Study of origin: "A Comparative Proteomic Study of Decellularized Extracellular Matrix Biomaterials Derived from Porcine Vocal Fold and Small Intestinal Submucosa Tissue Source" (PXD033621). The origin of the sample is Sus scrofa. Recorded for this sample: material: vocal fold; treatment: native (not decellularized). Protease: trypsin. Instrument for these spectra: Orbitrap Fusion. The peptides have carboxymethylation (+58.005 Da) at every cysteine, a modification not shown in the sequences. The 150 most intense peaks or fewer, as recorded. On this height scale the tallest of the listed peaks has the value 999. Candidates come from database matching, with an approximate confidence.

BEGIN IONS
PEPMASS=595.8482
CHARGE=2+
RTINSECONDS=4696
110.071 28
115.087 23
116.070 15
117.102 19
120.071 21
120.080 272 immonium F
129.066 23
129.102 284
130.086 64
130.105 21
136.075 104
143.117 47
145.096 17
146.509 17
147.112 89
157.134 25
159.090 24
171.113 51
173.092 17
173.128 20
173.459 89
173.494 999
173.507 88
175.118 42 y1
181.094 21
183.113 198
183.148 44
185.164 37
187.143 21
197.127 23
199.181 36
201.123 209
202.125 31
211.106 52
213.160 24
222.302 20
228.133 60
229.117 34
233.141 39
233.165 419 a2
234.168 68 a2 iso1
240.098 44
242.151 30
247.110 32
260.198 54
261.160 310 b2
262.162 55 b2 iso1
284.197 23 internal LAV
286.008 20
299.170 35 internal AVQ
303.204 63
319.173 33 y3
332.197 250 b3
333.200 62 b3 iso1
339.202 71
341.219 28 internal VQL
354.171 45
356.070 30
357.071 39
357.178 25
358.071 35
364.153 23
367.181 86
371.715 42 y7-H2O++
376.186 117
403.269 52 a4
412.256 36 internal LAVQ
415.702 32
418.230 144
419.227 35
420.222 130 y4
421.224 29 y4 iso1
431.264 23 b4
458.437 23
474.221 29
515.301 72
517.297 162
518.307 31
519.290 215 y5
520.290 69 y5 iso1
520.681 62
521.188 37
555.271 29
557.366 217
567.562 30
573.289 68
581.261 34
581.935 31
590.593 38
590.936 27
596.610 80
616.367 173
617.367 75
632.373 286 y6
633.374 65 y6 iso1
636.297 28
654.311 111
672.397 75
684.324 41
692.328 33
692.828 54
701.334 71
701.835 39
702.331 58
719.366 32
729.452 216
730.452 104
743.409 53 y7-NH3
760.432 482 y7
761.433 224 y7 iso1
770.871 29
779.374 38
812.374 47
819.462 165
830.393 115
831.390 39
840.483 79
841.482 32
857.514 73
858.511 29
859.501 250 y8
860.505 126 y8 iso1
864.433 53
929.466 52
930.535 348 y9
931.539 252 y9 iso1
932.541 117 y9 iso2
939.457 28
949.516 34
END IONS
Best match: FLAVQLVTSGR (near certain, 99%)
Theoretical neutral mass: 1189.6819 Da
Explained intensity: 39%
Precursor neutral mass: 1189.682 Da
Order taken from the database: F1-L2, S9-G10